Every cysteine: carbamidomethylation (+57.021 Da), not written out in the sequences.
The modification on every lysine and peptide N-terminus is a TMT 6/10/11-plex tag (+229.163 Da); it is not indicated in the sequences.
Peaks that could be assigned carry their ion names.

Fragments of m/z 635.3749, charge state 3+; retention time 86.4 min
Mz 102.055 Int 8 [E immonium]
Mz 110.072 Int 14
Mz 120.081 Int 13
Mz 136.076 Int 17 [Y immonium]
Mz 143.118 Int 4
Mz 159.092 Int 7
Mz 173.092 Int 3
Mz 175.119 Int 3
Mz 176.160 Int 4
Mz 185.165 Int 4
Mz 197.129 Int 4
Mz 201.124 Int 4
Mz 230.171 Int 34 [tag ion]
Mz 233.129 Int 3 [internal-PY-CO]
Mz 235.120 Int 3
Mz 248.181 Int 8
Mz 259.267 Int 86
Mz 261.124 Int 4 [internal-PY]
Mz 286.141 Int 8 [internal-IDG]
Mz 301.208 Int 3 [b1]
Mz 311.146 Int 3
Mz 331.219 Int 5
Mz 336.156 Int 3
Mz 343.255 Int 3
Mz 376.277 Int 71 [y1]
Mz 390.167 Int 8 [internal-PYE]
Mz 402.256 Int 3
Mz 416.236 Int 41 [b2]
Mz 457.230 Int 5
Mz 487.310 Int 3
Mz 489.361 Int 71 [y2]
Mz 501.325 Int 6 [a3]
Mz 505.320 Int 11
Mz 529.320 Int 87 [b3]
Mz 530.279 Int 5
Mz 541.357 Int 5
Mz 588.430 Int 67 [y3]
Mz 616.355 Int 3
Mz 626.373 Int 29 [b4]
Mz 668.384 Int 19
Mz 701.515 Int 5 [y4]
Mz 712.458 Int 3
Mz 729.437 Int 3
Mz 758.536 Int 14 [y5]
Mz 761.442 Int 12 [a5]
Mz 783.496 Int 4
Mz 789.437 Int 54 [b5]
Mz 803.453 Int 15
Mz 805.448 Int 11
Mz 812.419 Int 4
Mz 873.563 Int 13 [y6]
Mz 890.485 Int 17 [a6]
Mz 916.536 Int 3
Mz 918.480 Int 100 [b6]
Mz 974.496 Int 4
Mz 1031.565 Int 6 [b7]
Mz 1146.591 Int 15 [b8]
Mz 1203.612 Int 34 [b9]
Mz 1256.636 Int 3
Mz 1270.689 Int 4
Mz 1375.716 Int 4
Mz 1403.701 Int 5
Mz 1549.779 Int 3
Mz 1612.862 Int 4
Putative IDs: {"ADLPYEIDGIVIK": 0.99}
Chemical formula: C83[13C]8H148N16[15N]2O25; Calculated mass: 1903.1072 Da; Error: -2.3 ppm; Bond coverage: 12 of 12; Protein: DNA ligase (ligA, O31498); Species: Bacillus subtilis

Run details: The sample under study is from Bacillus subtilis PY79. Sample details: strain: PY79; material: mature spores; extract: high pH reversed-phase peptide fraction; fraction: 4. Digestion of the proteins employed trypsin. Tandem mass spectra were obtained on Orbitrap Fusion.